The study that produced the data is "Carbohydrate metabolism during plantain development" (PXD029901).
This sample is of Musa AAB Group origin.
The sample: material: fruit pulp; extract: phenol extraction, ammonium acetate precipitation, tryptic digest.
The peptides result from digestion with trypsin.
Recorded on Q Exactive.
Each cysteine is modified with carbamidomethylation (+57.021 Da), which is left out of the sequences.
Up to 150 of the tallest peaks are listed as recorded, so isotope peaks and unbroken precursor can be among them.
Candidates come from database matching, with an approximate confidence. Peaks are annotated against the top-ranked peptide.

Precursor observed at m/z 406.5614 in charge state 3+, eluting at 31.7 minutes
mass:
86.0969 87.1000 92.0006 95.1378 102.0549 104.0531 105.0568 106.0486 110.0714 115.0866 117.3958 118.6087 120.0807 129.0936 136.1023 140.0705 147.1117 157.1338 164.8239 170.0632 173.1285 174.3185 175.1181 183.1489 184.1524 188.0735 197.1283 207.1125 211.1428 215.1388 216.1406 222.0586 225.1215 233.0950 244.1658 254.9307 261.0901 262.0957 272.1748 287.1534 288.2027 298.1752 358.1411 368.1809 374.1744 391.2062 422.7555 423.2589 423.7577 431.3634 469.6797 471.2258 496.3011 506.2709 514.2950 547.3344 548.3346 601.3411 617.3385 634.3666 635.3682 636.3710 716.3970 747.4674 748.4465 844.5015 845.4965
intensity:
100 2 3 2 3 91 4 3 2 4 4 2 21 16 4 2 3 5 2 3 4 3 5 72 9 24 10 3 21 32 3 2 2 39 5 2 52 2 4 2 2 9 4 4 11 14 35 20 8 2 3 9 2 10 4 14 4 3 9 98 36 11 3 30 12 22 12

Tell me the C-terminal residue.
Lysine (K).

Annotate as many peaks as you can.
y1 147.1117
y2 244.1658
y4 547.3344
y5 634.3666
y7 844.5015
y7(2+) 422.7555
b2 261.0901
b3 374.1744
b4 471.2258
y5-NH3 617.3385
a2 233.0950
int. IP-CO 183.1489
int. IP 211.1428
int. PIS 298.1752
int. SFR 391.2062
int. PISFR 601.3411
immonium L/I 86.0969
immonium E 102.0549
immonium M 104.0531
immonium F 120.0807
immonium L/I 13C 87.1000
immonium M 13C 105.0568
int. IP-CO 13C 184.1524
b2 13C 262.0957
y7(2+) 13C 423.2589
y7(2+) 13C2 423.7577
y4 13C 548.3346
y5 13C 635.3682
y5 13C2 636.3710

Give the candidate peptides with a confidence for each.
MEIPISFRPK, 0.99

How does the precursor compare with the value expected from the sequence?
m/z (calc) = 406.5619; error = -1.2 ppm.